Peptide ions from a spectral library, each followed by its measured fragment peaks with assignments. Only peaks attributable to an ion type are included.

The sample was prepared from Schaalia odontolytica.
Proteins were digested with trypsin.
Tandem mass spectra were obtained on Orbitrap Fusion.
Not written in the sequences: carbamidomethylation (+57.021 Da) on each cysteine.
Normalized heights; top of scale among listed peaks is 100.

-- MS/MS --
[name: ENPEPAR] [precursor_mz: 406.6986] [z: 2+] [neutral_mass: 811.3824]
569.304	100 (y5+)
343.208	58 (y3+)
472.251	16 (y4+)
199.107	13 (internal PE-CO)
226.082	12 (b2-H2O+)
227.103	11 (internal PE)
175.119	9 (y1+)
454.240	9 (y4-H2O+)
551.293	9 (y5-H2O+)
326.181	8 (y3-NH3+)
244.092	3 (b2+)
552.279	3 (y5-NH3+)
216.098	3 (a2+)
227.065	3 (b2-NH3+)
325.197	2 (y3-H2O+)
323.135	2 (b3-H2O+)
246.155	1 (y2+)
324.118	1 (b3-NH3+)
169.097	1 (internal PA)
Estimated confidence: 99%

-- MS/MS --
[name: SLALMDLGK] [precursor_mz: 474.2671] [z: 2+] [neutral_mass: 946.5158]
747.406	100 (y7+)
173.128	74 (a2+)
676.369	33 (y6+)
563.285	30 (y5+)
201.123	28 (b2+)
317.218	16 (y3+)
432.247	13 (y4+)
431.195	12 (internal ALMD)
204.134	9 (y2+)
272.160	9 (b3+)
360.157	8 (internal LMD)
187.108	6 (y2-NH3+)
185.128	6 (internal LA)
157.133	5 (internal LA-CO)
516.284	5 (b5+)
229.118	5 (internal DL)
Estimated confidence: 99%

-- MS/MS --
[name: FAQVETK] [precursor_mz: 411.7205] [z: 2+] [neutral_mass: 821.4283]
120.081	100 (imm F)
675.369	42 (y6+)
230.129	40 (y4-NH3++)
587.306	27 (y5-NH3+)
191.118	27 (a2+)
604.332	23 (y5+)
248.162	19 (y2+)
476.271	15 (y4+)
359.193	13 (y3-H2O+)
147.113	11 (y1+)
219.113	8 (b2+)
377.203	8 (y3+)
129.102	8 (y1-H2O+)
Estimated confidence: 99%